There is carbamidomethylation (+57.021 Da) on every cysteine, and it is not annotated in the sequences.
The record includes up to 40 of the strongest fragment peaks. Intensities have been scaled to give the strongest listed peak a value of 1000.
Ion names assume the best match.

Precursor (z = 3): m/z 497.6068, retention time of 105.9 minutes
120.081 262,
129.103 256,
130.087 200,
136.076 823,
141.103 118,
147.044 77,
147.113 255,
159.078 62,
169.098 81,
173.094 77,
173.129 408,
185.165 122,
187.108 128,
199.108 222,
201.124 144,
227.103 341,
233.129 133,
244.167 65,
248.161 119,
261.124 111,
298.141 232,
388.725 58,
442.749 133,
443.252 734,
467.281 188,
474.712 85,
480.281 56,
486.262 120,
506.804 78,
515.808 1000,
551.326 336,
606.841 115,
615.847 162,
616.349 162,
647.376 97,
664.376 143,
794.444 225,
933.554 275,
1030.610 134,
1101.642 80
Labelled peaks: 147.113 -> y1+ +K, 248.161 -> y2+ +T, 933.554 -> y8+, 467.281 -> y8++, 1030.610 -> y9+ +P, 515.808 -> y9++, 1101.642 -> y10+ +A, 551.326 -> y10++, 615.847 -> y11++ +E, 664.376 -> y12++ +P, 443.252 -> y12+++, 261.124 -> b2+ +YP, 129.103 -> y1-H2O+, 130.087 -> y1-NH3+, 506.804 -> y9-H2O++, 606.841 -> y11-H2O++, 233.129 -> a2+, 141.103 -> AP-CO internal, 169.098 -> AP internal, 173.129 -> VT-CO internal, 187.108 -> SV internal, 199.108 -> PE-CO internal, 201.124 -> VT internal, 227.103 -> PE internal, 298.141 -> PEA internal, 120.081 -> immonium F, 136.076 -> immonium Y, 616.349 -> y11++ isotope
Ranking:
- YPEAPPSVRFVTK, almost certain
Mods: none
Theoretical neutral mass: 1489.7929 Da
Precursor error: +3.8 ppm
Share of listed intensity explained: 86%
Source protein: Ubiquitin-conjugating enzyme E2 variant 2 (UBE2V2, Q15819)
Protein positions: 73-85
Taxon: Homo sapiens

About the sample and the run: The sample was taken from Homo sapiens. Sample details: material: colorectal tissue, microdissected cells (FFPE); clinical group: normal mucosa. Enzyme: trypsin. The fragmentation method was HCD.